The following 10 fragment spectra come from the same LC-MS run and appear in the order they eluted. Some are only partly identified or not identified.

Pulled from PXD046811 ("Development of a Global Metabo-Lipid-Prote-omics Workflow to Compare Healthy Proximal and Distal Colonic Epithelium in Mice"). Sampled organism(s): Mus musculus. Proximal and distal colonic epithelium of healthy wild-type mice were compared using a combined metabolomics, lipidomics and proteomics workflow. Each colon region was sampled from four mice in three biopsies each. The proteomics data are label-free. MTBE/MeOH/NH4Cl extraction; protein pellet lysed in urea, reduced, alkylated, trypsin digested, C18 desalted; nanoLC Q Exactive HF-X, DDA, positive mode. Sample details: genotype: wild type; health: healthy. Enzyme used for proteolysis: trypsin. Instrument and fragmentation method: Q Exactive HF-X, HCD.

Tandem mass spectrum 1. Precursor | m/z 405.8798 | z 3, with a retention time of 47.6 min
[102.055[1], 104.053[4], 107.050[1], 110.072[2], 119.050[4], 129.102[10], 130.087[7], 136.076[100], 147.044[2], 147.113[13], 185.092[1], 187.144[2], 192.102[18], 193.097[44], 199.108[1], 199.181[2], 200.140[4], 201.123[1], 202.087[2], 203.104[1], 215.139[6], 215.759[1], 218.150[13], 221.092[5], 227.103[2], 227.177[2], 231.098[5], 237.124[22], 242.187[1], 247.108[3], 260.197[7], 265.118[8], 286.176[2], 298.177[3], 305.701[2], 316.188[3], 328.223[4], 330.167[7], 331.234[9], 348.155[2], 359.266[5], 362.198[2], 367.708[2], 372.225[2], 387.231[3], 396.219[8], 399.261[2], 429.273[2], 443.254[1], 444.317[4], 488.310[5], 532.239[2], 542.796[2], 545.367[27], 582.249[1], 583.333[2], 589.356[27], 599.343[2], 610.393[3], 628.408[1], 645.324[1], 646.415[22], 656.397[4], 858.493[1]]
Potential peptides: {"MPEMNIKPQK": "90%"}
Modified residues: none | Chemical formula: C52H90N14O15S2 | Species: Mus musculus | Measured neutral mass: 1214.618 Da
Marked peaks:
[102.055[1] [immonium E], 104.053[4] [immonium M], 107.050[1] [n/a], 110.072[2] [n/a], 119.050[4] [n/a], 129.102[10] [y1-H2O], 130.087[7] [y1-NH3], 136.076[100] [n/a], 147.044[2] [n/a], 147.113[13] [y1], 185.092[1] [n/a], 187.144[2] [n/a], 192.102[18] [n/a], 193.097[44] [n/a], 199.108[1] [n/a], 199.181[2] [n/a], 200.140[4] [n/a], 201.123[1] [n/a], 202.087[2] [n/a], 203.104[1] [n/a], 215.139[6] [n/a], 215.759[1] [n/a], 218.150[13] [n/a], 221.092[5] [n/a], 227.103[2] [n/a], 227.177[2] [n/a], 231.098[5] [n/a], 237.124[22] [n/a], 242.187[1] [n/a], 247.108[3] [n/a], 260.197[7] [n/a], 265.118[8] [n/a], 286.176[2] [n/a], 298.177[3] [n/a], 305.701[2] [n/a], 316.188[3] [n/a], 328.223[4] [n/a], 330.167[7] [n/a], 331.234[9] [n/a], 348.155[2] [n/a], 359.266[5] [n/a], 362.198[2] [y9 3+], 367.708[2] [n/a], 372.225[2] [y3], 387.231[3] [n/a], 396.219[8] [n/a], 399.261[2] [n/a], 429.273[2] [n/a], 443.254[1] [n/a], 444.317[4] [n/a], 488.310[5] [n/a], 532.239[2] [n/a], 542.796[2] [y9 2+], 545.367[27] [n/a], 582.249[1] [n/a], 583.333[2] [n/a], 589.356[27] [n/a], 599.343[2] [n/a], 610.393[3] [n/a], 628.408[1] [n/a], 645.324[1] [n/a], 646.415[22] [n/a], 656.397[4] [n/a], 858.493[1] [y7]]
Probable co-eluting peptide: YTTLIAK [z=2] - y2 218.150, b2 265.118, y3 331.234, y4 444.317, y5 545.367, y6 646.415

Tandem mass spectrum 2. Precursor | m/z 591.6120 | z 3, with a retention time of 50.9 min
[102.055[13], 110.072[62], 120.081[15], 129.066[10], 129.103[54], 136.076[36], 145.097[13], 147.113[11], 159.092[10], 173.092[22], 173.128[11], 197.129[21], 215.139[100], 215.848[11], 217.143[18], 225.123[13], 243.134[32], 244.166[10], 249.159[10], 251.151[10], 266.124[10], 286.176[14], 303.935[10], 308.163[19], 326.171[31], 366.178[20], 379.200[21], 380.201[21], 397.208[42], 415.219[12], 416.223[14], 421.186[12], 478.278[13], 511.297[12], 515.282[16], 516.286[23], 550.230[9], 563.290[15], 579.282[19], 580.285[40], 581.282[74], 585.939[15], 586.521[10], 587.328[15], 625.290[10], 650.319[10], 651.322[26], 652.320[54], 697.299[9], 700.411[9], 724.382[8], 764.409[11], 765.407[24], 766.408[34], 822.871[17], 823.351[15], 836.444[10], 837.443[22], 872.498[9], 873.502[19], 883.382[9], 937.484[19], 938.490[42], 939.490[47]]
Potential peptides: {"KSSWWSKEEGETYR": "60%"}
Measured neutral mass: 1771.814 Da
Marked peaks:
[102.055[13] [immonium E], 110.072[62] [n/a], 120.081[15] [n/a], 129.066[10] [n/a], 129.103[54] [n/a], 136.076[36] [immonium Y], 145.097[13] [n/a], 147.113[11] [n/a], 159.092[10] [immonium W], 173.092[22] [n/a], 173.128[11] [n/a], 197.129[21] [n/a], 215.139[100] [n/a], 215.848[11] [n/a], 217.143[18] [n/a], 225.123[13] [n/a], 243.134[32] [n/a], 244.166[10] [n/a], 249.159[10] [n/a], 251.151[10] [n/a], 266.124[10] [n/a], 286.176[14] [n/a], 303.935[10] [n/a], 308.163[19] [n/a], 326.171[31] [n/a], 366.178[20] [n/a], 379.200[21] [n/a], 380.201[21] [n/a], 397.208[42] [n/a], 415.219[12] [n/a], 416.223[14] [n/a], 421.186[12] [n/a], 478.278[13] [n/a], 511.297[12] [n/a], 515.282[16] [n/a], 516.286[23] [n/a], 550.230[9] [n/a], 563.290[15] [n/a], 579.282[19] [n/a], 580.285[40] [n/a], 581.282[74] [n/a], 585.939[15] [precursor-NH3 3+], 586.521[10] [n/a], 587.328[15] [n/a], 625.290[10] [y5], 650.319[10] [n/a], 651.322[26] [n/a], 652.320[54] [n/a], 697.299[9] [n/a], 700.411[9] [n/a], 724.382[8] [n/a], 764.409[11] [n/a], 765.407[24] [n/a], 766.408[34] [n/a], 822.871[17] [y13 2+], 823.351[15] [n/a], 836.444[10] [n/a], 837.443[22] [n/a], 872.498[9] [n/a], 873.502[19] [n/a], 883.382[9] [y7], 937.484[19] [n/a], 938.490[42] [n/a], 939.490[47] [n/a]]
Probable co-eluting peptide: HQLVHTGEKPFQC[Carbamidomethyl]TFEGC[Carbamidomethyl]GK [z=4] - y1 147.113, b2 266.124, y4 421.186, b4 478.278, y5 550.230, y6 697.299

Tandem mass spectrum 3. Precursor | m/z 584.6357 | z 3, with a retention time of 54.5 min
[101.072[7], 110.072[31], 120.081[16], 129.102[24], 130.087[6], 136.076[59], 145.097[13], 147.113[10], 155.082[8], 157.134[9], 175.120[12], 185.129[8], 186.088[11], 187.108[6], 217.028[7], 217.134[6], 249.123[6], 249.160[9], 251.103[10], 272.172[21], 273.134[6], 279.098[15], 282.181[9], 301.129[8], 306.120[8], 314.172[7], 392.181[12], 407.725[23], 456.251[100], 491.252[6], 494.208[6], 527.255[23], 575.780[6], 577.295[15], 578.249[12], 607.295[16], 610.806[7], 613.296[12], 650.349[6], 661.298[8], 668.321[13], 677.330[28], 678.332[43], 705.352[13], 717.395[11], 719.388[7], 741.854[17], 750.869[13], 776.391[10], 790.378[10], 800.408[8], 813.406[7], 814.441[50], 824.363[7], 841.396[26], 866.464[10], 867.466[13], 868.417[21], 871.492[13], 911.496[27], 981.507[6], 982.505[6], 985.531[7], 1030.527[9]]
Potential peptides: {"NHGANLAYPPGSTSPIR": "90%"}
Modified residues: none | Chemical formula: C76H118N24O24 | Species: Mus musculus | Measured neutral mass: 1750.885 Da
Marked peaks:
[101.072[7] [n/a], 110.072[31] [immonium H], 120.081[16] [n/a], 129.102[24] [n/a], 130.087[6] [n/a], 136.076[59] [immonium Y], 145.097[13] [n/a], 147.113[10] [n/a], 155.082[8] [internal PG], 157.134[9] [internal LA-CO], 175.120[12] [y1], 185.129[8] [internal LA], 186.088[11] [internal AN], 187.108[6] [n/a], 217.028[7] [n/a], 217.134[6] [n/a], 249.123[6] [n/a], 249.160[9] [n/a], 251.103[10] [n/a], 272.172[21] [n/a], 273.134[6] [n/a], 279.098[15] [n/a], 282.181[9] [n/a], 301.129[8] [n/a], 306.120[8] [n/a], 314.172[7] [n/a], 392.181[12] [n/a], 407.725[23] [y8 2+], 456.251[100] [y9 2+], 491.252[6] [n/a], 494.208[6] [b5], 527.255[23] [n/a], 575.780[6] [n/a], 577.295[15] [n/a], 578.249[12] [n/a], 607.295[16] [b6], 610.806[7] [n/a], 613.296[12] [n/a], 650.349[6] [n/a], 661.298[8] [n/a], 668.321[13] [n/a], 677.330[28] [n/a], 678.332[43] [b7], 705.352[13] [n/a], 717.395[11] [y7], 719.388[7] [n/a], 741.854[17] [n/a], 750.869[13] [n/a], 776.391[10] [n/a], 790.378[10] [n/a], 800.408[8] [n/a], 813.406[7] [a8], 814.441[50] [y8], 824.363[7] [b8-NH3], 841.396[26] [b8], 866.464[10] [n/a], 867.466[13] [n/a], 868.417[21] [n/a], 871.492[13] [n/a], 911.496[27] [y9], 981.507[6] [n/a], 982.505[6] [n/a], 985.531[7] [n/a], 1030.527[9] [n/a]]

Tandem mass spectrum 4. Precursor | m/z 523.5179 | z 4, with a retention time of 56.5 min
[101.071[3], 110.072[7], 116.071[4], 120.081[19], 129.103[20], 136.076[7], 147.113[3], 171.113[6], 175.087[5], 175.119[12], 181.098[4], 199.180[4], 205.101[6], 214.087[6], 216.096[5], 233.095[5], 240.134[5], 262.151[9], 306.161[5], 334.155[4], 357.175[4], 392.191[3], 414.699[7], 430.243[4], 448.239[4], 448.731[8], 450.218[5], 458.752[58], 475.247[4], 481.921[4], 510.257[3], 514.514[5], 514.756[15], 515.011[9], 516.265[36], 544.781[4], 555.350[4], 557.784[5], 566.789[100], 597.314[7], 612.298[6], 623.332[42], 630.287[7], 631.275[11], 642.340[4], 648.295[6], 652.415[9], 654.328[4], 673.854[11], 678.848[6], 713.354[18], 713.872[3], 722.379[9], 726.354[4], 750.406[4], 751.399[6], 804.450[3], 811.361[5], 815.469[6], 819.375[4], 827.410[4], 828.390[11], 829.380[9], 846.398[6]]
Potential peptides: {"QKEFDPTITDGSLSGPSRR": "99%"}
Modified residues: none | Chemical formula: C88H143N27O32 | Species: Mus musculus | Measured neutral mass: 2090.042 Da
Marked peaks:
[101.071[3] [a1], 110.072[7] [n/a], 116.071[4] [n/a], 120.081[19] [b2-H2O 2+], 129.103[20] [n/a], 136.076[7] [n/a], 147.113[3] [n/a], 171.113[6] [n/a], 175.087[5] [n/a], 175.119[12] [y1], 181.098[4] [n/a], 199.180[4] [n/a], 205.101[6] [n/a], 214.087[6] [n/a], 216.096[5] [n/a], 233.095[5] [n/a], 240.134[5] [b2-NH3], 262.151[9] [n/a], 306.161[5] [n/a], 334.155[4] [n/a], 357.175[4] [n/a], 392.191[3] [n/a], 414.699[7] [b7-H2O 2+], 430.243[4] [y8 2+], 448.239[4] [n/a], 448.731[8] [n/a], 450.218[5] [n/a], 458.752[58] [y9 2+], 475.247[4] [n/a], 481.921[4] [y14 3+], 510.257[3] [n/a], 514.514[5] [n/a], 514.756[15] [n/a], 515.011[9] [n/a], 516.265[36] [y10 2+], 544.781[4] [n/a], 555.350[4] [n/a], 557.784[5] [y11-H2O 2+], 566.789[100] [y11 2+], 597.314[7] [n/a], 612.298[6] [y17 3+], 623.332[42] [y12 2+], 630.287[7] [b5-H2O], 631.275[11] [b5-NH3], 642.340[4] [y6-NH3], 648.295[6] [b5], 652.415[9] [n/a], 654.328[4] [n/a], 673.854[11] [y13 2+], 678.848[6] [n/a], 713.354[18] [n/a], 713.872[3] [y14-NH3 2+], 722.379[9] [y14 2+], 726.354[4] [n/a], 750.406[4] [n/a], 751.399[6] [n/a], 804.450[3] [n/a], 811.361[5] [n/a], 815.469[6] [n/a], 819.375[4] [n/a], 827.410[4] [n/a], 828.390[11] [b7-H2O], 829.380[9] [b7-NH3], 846.398[6] [b7]]

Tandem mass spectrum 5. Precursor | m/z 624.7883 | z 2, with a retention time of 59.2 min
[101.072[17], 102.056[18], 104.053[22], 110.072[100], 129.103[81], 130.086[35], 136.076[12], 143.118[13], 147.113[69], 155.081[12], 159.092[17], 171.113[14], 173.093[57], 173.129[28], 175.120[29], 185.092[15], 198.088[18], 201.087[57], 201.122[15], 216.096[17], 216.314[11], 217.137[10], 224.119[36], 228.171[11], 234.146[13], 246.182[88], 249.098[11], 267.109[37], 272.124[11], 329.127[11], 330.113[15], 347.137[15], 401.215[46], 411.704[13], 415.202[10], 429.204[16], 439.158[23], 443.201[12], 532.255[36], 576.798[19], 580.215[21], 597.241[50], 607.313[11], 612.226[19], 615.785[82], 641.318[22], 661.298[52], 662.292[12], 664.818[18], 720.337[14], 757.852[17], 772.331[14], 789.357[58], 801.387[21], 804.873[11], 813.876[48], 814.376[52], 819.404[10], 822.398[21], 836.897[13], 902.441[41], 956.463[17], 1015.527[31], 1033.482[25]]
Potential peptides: {"QSMLQEMPER": "99%"}
Modified residues: none | Chemical formula: C50H85N15O18S2 | Species: Mus musculus | Measured neutral mass: 1247.562 Da
Marked peaks:
[101.072[17] [a1], 102.056[18] [immonium E], 104.053[22] [immonium M], 110.072[100] [n/a], 129.103[81] [n/a], 130.086[35] [n/a], 136.076[12] [n/a], 143.118[13] [n/a], 147.113[69] [n/a], 155.081[12] [n/a], 159.092[17] [n/a], 171.113[14] [n/a], 173.093[57] [n/a], 173.129[28] [n/a], 175.120[29] [y1], 185.092[15] [n/a], 198.088[18] [b2-H2O], 201.087[57] [n/a], 201.122[15] [n/a], 216.096[17] [b2], 216.314[11] [n/a], 217.137[10] [n/a], 224.119[36] [n/a], 228.171[11] [n/a], 234.146[13] [n/a], 246.182[88] [n/a], 249.098[11] [n/a], 267.109[37] [n/a], 272.124[11] [n/a], 329.127[11] [b3-H2O], 330.113[15] [b3-NH3], 347.137[15] [b3], 401.215[46] [y3], 411.704[13] [n/a], 415.202[10] [n/a], 429.204[16] [n/a], 439.158[23] [n/a], 443.201[12] [b4-NH3], 532.255[36] [y4], 576.798[19] [n/a], 580.215[21] [n/a], 597.241[50] [n/a], 607.313[11] [n/a], 612.226[19] [n/a], 615.785[82] [precursor-H2O 2+], 641.318[22] [n/a], 661.298[52] [y5], 662.292[12] [n/a], 664.818[18] [n/a], 720.337[14] [n/a], 757.852[17] [n/a], 772.331[14] [y6-NH3], 789.357[58] [y6], 801.387[21] [n/a], 804.873[11] [n/a], 813.876[48] [n/a], 814.376[52] [n/a], 819.404[10] [n/a], 822.398[21] [n/a], 836.897[13] [n/a], 902.441[41] [y7], 956.463[17] [n/a], 1015.527[31] [n/a], 1033.482[25] [y8]]

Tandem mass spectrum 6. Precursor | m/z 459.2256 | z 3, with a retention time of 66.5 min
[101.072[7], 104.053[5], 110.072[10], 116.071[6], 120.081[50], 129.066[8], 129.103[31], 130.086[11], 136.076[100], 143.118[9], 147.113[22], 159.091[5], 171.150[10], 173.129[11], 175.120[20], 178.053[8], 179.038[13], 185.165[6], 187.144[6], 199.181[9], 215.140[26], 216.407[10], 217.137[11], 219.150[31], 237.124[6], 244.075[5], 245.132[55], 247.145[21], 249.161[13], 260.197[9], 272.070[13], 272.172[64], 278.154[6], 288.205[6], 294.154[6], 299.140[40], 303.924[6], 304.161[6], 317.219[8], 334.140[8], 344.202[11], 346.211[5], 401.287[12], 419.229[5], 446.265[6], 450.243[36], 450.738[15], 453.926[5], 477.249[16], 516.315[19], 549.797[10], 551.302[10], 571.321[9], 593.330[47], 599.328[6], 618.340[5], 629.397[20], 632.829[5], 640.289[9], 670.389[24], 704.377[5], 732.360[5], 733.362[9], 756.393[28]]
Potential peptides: {"QHAGMFNIAQMK": "90%"}
Modified residues: none | Chemical formula: C59H94N18O16S2 | Species: Mus musculus | Measured neutral mass: 1374.655 Da
Marked peaks:
[101.072[7] [a1], 104.053[5] [immonium M], 110.072[10] [immonium H], 116.071[6] [n/a], 120.081[50] [immonium F], 129.066[8] [n/a], 129.103[31] [y1-H2O], 130.086[11] [y1-NH3], 136.076[100] [n/a], 143.118[9] [n/a], 147.113[22] [y1], 159.091[5] [n/a], 171.150[10] [n/a], 173.129[11] [n/a], 175.120[20] [n/a], 178.053[8] [n/a], 179.038[13] [n/a], 185.165[6] [n/a], 187.144[6] [n/a], 199.181[9] [n/a], 215.140[26] [n/a], 216.407[10] [n/a], 217.137[11] [n/a], 219.150[31] [n/a], 237.124[6] [n/a], 244.075[5] [n/a], 245.132[55] [n/a], 247.145[21] [n/a], 249.161[13] [n/a], 260.197[9] [n/a], 272.070[13] [n/a], 272.172[64] [n/a], 278.154[6] [y2], 288.205[6] [n/a], 294.154[6] [n/a], 299.140[40] [n/a], 303.924[6] [n/a], 304.161[6] [n/a], 317.219[8] [n/a], 334.140[8] [n/a], 344.202[11] [n/a], 346.211[5] [n/a], 401.287[12] [n/a], 419.229[5] [n/a], 446.265[6] [n/a], 450.243[36] [n/a], 450.738[15] [n/a], 453.926[5] [n/a], 477.249[16] [y4], 516.315[19] [n/a], 549.797[10] [n/a], 551.302[10] [n/a], 571.321[9] [n/a], 593.330[47] [n/a], 599.328[6] [n/a], 618.340[5] [n/a], 629.397[20] [n/a], 632.829[5] [n/a], 640.289[9] [n/a], 670.389[24] [n/a], 704.377[5] [y6], 732.360[5] [n/a], 733.362[9] [n/a], 756.393[28] [n/a]]

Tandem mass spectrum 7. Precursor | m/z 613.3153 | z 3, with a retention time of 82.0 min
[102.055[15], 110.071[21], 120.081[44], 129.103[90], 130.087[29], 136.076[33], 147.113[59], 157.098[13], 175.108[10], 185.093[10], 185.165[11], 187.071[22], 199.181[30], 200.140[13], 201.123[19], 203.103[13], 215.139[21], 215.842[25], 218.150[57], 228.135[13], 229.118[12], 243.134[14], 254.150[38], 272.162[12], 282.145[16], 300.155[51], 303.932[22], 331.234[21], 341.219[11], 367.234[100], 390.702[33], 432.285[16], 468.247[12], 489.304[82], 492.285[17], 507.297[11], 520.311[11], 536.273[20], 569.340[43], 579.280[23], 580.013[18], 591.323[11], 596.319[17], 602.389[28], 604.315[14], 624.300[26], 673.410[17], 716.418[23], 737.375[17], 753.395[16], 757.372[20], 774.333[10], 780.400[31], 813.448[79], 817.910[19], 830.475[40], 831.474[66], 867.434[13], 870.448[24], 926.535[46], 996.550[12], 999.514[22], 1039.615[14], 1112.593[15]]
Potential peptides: {"EGVKDIDITSPEFM[Oxidation]IK": "90%"}
Modified residues: oxidation on M14 | Chemical formula: C81H132N18O28S | Species: Mus musculus | Measured neutral mass: 1836.924 Da
Marked peaks:
[102.055[15] [a1], 110.071[21] [n/a], 120.081[44] [immonium F], 129.103[90] [y1-H2O], 130.087[29] [y1-NH3], 136.076[33] [n/a], 147.113[59] [y1], 157.098[13] [n/a], 175.108[10] [n/a], 185.093[10] [n/a], 185.165[11] [n/a], 187.071[22] [b2], 199.181[30] [n/a], 200.140[13] [n/a], 201.123[19] [n/a], 203.103[13] [n/a], 215.139[21] [n/a], 215.842[25] [n/a], 218.150[57] [n/a], 228.135[13] [n/a], 229.118[12] [n/a], 243.134[14] [n/a], 254.150[38] [n/a], 272.162[12] [n/a], 282.145[16] [n/a], 300.155[51] [n/a], 303.932[22] [n/a], 331.234[21] [n/a], 341.219[11] [n/a], 367.234[100] [n/a], 390.702[33] [y6 2+], 432.285[16] [n/a], 468.247[12] [n/a], 489.304[82] [n/a], 492.285[17] [n/a], 507.297[11] [n/a], 520.311[11] [n/a], 536.273[20] [n/a], 569.340[43] [n/a], 579.280[23] [n/a], 580.013[18] [n/a], 591.323[11] [n/a], 596.319[17] [n/a], 602.389[28] [n/a], 604.315[14] [n/a], 624.300[26] [n/a], 673.410[17] [n/a], 716.418[23] [n/a], 737.375[17] [n/a], 753.395[16] [n/a], 757.372[20] [b7], 774.333[10] [n/a], 780.400[31] [y6], 813.448[79] [n/a], 817.910[19] [y14-NH3 2+], 830.475[40] [n/a], 831.474[66] [n/a], 867.434[13] [y7], 870.448[24] [b8], 926.535[46] [n/a], 996.550[12] [n/a], 999.514[22] [n/a], 1039.615[14] [n/a], 1112.593[15] [n/a]]

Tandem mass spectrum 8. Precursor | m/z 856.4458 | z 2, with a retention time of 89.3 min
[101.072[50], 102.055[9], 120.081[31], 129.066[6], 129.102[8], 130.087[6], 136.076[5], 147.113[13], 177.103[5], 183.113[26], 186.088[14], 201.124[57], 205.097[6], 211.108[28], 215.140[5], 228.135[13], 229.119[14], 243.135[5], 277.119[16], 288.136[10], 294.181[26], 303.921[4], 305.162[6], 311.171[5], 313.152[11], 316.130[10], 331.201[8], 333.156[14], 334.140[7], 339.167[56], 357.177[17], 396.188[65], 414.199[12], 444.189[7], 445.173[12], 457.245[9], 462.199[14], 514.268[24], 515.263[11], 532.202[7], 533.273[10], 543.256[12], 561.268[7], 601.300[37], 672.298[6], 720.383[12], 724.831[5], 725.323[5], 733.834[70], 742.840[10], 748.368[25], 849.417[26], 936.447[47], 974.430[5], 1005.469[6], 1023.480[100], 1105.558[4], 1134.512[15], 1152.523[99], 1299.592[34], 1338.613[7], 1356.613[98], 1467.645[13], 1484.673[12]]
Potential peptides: {"GAVWTVDEFEFRKK": "90%"}
Modified residues: none | Chemical formula: C80H118N20O22 | Species: Mus musculus | Measured neutral mass: 1710.877 Da
Marked peaks:
[101.072[50] [a2], 102.055[9] [immonium E], 120.081[31] [immonium F], 129.066[6] [b2], 129.102[8] [y1-H2O], 130.087[6] [y1-NH3], 136.076[5] [n/a], 147.113[13] [y1], 177.103[5] [n/a], 183.113[26] [n/a], 186.088[14] [n/a], 201.124[57] [n/a], 205.097[6] [n/a], 211.108[28] [n/a], 215.140[5] [n/a], 228.135[13] [b3], 229.119[14] [n/a], 243.135[5] [n/a], 277.119[16] [n/a], 288.136[10] [n/a], 294.181[26] [n/a], 303.921[4] [n/a], 305.162[6] [n/a], 311.171[5] [n/a], 313.152[11] [n/a], 316.130[10] [n/a], 331.201[8] [n/a], 333.156[14] [n/a], 334.140[7] [n/a], 339.167[56] [n/a], 357.177[17] [n/a], 396.188[65] [n/a], 414.199[12] [n/a], 444.189[7] [n/a], 445.173[12] [n/a], 457.245[9] [n/a], 462.199[14] [n/a], 514.268[24] [n/a], 515.263[11] [b5], 532.202[7] [n/a], 533.273[10] [n/a], 543.256[12] [n/a], 561.268[7] [n/a], 601.300[37] [n/a], 672.298[6] [n/a], 720.383[12] [n/a], 724.831[5] [n/a], 725.323[5] [n/a], 733.834[70] [n/a], 742.840[10] [n/a], 748.368[25] [n/a], 849.417[26] [n/a], 936.447[47] [n/a], 974.430[5] [n/a], 1005.469[6] [b9], 1023.480[100] [n/a], 1105.558[4] [n/a], 1134.512[15] [b10], 1152.523[99] [n/a], 1299.592[34] [n/a], 1338.613[7] [n/a], 1356.613[98] [n/a], 1467.645[13] [n/a], 1484.673[12] [n/a]]
Probable co-eluting peptide: EVQGFESSTFSGYFK [z=2] - b2 229.119, y2 294.181, b3 357.177, b4 414.199, y3 457.245, y4 514.268, b5 561.268, y5 601.300, y6 748.368, y7 849.417, y8 936.447, y9 1023.480, y10 1152.523, y11 1299.592, y12 1356.613, y13 1484.673

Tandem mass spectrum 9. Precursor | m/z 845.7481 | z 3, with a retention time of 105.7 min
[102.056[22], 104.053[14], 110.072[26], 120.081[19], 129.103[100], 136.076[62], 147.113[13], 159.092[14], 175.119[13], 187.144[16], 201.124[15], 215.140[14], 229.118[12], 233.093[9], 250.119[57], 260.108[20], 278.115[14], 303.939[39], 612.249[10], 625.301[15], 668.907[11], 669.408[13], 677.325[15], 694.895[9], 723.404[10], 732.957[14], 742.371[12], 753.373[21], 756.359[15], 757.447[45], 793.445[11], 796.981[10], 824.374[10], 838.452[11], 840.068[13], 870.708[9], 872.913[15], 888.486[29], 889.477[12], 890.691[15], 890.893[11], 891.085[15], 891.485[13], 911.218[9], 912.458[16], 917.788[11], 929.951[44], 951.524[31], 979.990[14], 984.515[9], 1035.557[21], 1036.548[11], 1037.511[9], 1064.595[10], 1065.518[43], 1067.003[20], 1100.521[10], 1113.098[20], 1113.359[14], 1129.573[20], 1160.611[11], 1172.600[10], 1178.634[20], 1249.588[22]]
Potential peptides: {"NYKGDVPMTEIDHFMPLLMQR": "90%"}
Modified residues: none | Chemical formula: C112H175N29O32S3 | Species: Mus musculus | Measured neutral mass: 2534.222 Da
Marked peaks:
[102.056[22] [immonium E], 104.053[14] [immonium M], 110.072[26] [immonium H], 120.081[19] [immonium F], 129.103[100] [n/a], 136.076[62] [immonium Y], 147.113[13] [n/a], 159.092[14] [n/a], 175.119[13] [y1], 187.144[16] [n/a], 201.124[15] [internal ID-CO], 215.140[14] [n/a], 229.118[12] [internal ID], 233.093[9] [n/a], 250.119[57] [a2], 260.108[20] [b2-H2O], 278.115[14] [b2], 303.939[39] [n/a], 612.249[10] [n/a], 625.301[15] [n/a], 668.907[11] [n/a], 669.408[13] [n/a], 677.325[15] [b6], 694.895[9] [n/a], 723.404[10] [n/a], 732.957[14] [n/a], 742.371[12] [n/a], 753.373[21] [n/a], 756.359[15] [b7-H2O], 757.447[45] [y6], 793.445[11] [n/a], 796.981[10] [n/a], 824.374[10] [b14 2+], 838.452[11] [n/a], 840.068[13] [precursor-NH3 3+], 870.708[9] [n/a], 872.913[15] [y14-NH3 2+], 888.486[29] [y7], 889.477[12] [n/a], 890.691[15] [n/a], 890.893[11] [n/a], 891.085[15] [n/a], 891.485[13] [n/a], 911.218[9] [n/a], 912.458[16] [n/a], 917.788[11] [n/a], 929.951[44] [y15 2+], 951.524[31] [n/a], 979.990[14] [n/a], 984.515[9] [n/a], 1035.557[21] [y8], 1036.548[11] [n/a], 1037.511[9] [n/a], 1064.595[10] [n/a], 1065.518[43] [y18 2+], 1067.003[20] [n/a], 1100.521[10] [n/a], 1113.098[20] [n/a], 1113.359[14] [n/a], 1129.573[20] [y19 2+], 1160.611[11] [n/a], 1172.600[10] [y9], 1178.634[20] [n/a], 1249.588[22] [n/a]]

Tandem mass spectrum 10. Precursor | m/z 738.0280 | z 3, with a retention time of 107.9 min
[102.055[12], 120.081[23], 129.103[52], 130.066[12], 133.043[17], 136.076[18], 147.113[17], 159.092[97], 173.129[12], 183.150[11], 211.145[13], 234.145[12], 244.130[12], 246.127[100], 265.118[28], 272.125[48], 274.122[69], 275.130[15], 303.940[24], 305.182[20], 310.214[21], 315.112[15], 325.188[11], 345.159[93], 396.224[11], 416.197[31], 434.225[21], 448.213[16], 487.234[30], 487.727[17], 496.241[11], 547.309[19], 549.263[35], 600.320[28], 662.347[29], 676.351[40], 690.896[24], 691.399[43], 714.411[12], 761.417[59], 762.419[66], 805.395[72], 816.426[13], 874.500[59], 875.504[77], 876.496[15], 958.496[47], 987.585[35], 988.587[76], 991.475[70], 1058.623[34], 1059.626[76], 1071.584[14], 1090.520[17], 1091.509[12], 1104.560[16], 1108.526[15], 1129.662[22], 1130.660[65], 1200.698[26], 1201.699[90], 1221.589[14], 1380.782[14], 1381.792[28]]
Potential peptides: {"EYDTSKIEAALWEEIEASK": "99%"}
Modified residues: none | Chemical formula: C98H150N22O36 | Species: Mus musculus | Measured neutral mass: 2211.062 Da
Marked peaks:
[102.055[12] [a1], 120.081[23] [n/a], 129.103[52] [y1-H2O], 130.066[12] [n/a], 133.043[17] [n/a], 136.076[18] [immonium Y], 147.113[17] [y1], 159.092[97] [immonium W], 173.129[12] [n/a], 183.150[11] [n/a], 211.145[13] [n/a], 234.145[12] [y2], 244.130[12] [n/a], 246.127[100] [n/a], 265.118[28] [a2], 272.125[48] [internal EAA], 274.122[69] [n/a], 275.130[15] [n/a], 303.940[24] [n/a], 305.182[20] [y3], 310.214[21] [n/a], 315.112[15] [n/a], 325.188[11] [n/a], 345.159[93] [n/a], 396.224[11] [n/a], 416.197[31] [n/a], 434.225[21] [y4], 448.213[16] [n/a], 487.234[30] [y8-H2O 2+], 487.727[17] [y8-NH3 2+], 496.241[11] [y8 2+], 547.309[19] [y5], 549.263[35] [n/a], 600.320[28] [n/a], 662.347[29] [n/a], 676.351[40] [y6], 690.896[24] [n/a], 691.399[43] [n/a], 714.411[12] [n/a], 761.417[59] [n/a], 762.419[66] [n/a], 805.395[72] [y7], 816.426[13] [n/a], 874.500[59] [n/a], 875.504[77] [n/a], 876.496[15] [n/a], 958.496[47] [n/a], 987.585[35] [n/a], 988.587[76] [n/a], 991.475[70] [y8], 1058.623[34] [n/a], 1059.626[76] [n/a], 1071.584[14] [n/a], 1090.520[17] [n/a], 1091.509[12] [n/a], 1104.560[16] [y9], 1108.526[15] [b10], 1129.662[22] [n/a], 1130.660[65] [n/a], 1200.698[26] [n/a], 1201.699[90] [n/a], 1221.589[14] [n/a], 1380.782[14] [n/a], 1381.792[28] [n/a]]
Probable co-eluting peptide: C[Carbamidomethyl]LAAALIVLTESGR [z=2] - b2 274.122, b3 345.159, b4 416.197, y4 448.213, y5 549.263, b6 600.320, y6 662.347, y7 761.417, y8 874.500, y9 987.585, y10 1058.623, y11 1129.662, y12 1200.698